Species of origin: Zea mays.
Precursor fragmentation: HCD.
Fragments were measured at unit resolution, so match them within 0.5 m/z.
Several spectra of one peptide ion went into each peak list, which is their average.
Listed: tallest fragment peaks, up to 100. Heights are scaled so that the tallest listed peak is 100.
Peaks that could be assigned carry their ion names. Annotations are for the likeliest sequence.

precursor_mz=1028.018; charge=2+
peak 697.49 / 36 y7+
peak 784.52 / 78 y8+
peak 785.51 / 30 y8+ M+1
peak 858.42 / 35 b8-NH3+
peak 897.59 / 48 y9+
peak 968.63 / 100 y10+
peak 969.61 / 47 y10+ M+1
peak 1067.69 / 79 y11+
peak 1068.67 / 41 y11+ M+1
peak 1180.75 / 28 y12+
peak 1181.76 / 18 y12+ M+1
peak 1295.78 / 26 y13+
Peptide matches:
* QMGLSDQDIVALSGGHTLGR - strong
Modified residues: none